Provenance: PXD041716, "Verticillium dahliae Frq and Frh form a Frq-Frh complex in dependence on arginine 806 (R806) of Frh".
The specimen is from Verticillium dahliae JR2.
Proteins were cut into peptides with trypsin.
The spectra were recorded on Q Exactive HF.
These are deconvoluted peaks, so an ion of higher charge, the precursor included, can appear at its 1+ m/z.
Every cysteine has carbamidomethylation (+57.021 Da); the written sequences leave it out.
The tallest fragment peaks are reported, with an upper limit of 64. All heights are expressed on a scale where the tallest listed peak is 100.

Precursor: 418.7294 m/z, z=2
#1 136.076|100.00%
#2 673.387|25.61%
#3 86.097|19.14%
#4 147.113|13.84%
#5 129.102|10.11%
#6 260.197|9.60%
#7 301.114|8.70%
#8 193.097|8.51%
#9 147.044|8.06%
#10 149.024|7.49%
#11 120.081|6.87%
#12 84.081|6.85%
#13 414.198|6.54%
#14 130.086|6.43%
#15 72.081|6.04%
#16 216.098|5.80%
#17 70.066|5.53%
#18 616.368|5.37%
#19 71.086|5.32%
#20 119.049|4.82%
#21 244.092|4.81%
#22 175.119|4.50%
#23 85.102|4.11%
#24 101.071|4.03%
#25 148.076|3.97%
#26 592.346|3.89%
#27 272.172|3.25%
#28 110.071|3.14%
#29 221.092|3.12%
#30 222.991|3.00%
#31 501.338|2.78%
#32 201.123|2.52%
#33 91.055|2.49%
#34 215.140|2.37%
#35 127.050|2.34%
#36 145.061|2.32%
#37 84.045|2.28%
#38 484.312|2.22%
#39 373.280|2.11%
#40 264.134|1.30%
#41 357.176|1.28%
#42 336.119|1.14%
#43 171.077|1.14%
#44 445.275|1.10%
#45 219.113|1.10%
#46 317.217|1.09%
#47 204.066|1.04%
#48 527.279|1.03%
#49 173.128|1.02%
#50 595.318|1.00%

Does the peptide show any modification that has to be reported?
No, none to report.

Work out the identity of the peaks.
147.113 is y1; 260.197 is y2; 373.280 is y3; 501.338 is y4; 616.368 is y5; 673.387 is y6; 221.092 is b2; 336.119 is b3; 129.102 is y1-H2O; 130.086 is y1-NH3; 484.312 is y4-NH3; 193.097 is a2; 216.098 is internal-DQ-CO; 244.092 is internal-DQ; 301.114 is internal-GDQ; 357.176 is internal-DQL; 414.198 is internal-GDQL; 84.045 is immonium Q-NH3; 84.081 is immonium K-NH3; 86.097 is immonium L/I; 101.071 is immonium Q; 136.076 is immonium Y

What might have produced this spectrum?
  YGDQLLK (confidence 0.99)

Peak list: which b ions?
b2 and b3.

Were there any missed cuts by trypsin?
None present.

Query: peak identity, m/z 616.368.
The peak at m/z 616.368 comes from y5, that is, the last 5 residues (DQLLK), charge 1+.